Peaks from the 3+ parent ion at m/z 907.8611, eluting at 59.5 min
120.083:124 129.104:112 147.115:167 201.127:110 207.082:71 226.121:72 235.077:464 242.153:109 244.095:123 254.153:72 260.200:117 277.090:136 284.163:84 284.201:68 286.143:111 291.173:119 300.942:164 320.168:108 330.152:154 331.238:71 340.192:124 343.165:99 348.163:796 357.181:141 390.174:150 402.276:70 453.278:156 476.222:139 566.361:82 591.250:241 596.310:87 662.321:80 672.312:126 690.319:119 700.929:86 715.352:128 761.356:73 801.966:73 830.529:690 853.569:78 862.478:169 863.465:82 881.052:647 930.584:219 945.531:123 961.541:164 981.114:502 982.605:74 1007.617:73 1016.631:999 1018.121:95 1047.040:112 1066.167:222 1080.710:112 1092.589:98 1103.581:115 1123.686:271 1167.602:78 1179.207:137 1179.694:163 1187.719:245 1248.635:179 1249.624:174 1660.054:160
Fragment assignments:
y1 +K	147.12
y2 +I	260.20
y3 +A	331.24
y4 +A	402.28
y8	853.57
y10 +NI	1080.71
y15	1660.05
y15 2+	830.53
y16 2+ +T	881.05
y17 2+ +V	930.58
y18 2+ +T	981.11
y19 2+ +A	1016.63
y20 2+ +V	1066.17
y21 2+ +D	1123.69
y22 2+ +Q	1187.72
b2 +M(+15.99)S	235.08
b3 +I	348.16
b4 +Q	476.22
b5 +D	591.25
b6 +V	690.32
b7 +A	761.36
y1-H2O	129.10
y19-H2O 2+	1007.62
y22-NH3 2+	1179.21
b3-CH4SO	284.16
b3-H2O	330.15
b6-H2O	672.31
a2	207.08
a3	320.17
a6	662.32
int. SI	201.13
int. PQ	226.12
int. IQ	242.15
int. QD	244.10
int. DVA	286.14
int. QDV	343.17
int. IQD	357.18
Call: M(+15.99)SIQDVATVTPQQLINIRPVVAAIK (high)
Calculated mass: 2720.5259 Da
Precursor error: +13.1 ppm
Explained intensity: 72%
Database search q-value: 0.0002

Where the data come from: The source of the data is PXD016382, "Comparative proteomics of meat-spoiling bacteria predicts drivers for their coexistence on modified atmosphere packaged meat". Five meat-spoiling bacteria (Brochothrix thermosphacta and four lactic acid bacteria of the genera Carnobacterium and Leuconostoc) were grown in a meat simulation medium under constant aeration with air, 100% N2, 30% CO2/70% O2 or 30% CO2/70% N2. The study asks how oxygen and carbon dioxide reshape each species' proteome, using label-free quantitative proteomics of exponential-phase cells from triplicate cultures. Sample conditions: material: bacterial cells; medium: meat simulation medium; time: exponential growth phase. Proteins were digested with trypsin. Instrument used: Q Exactive HF-X. Fragmentation used: HCD.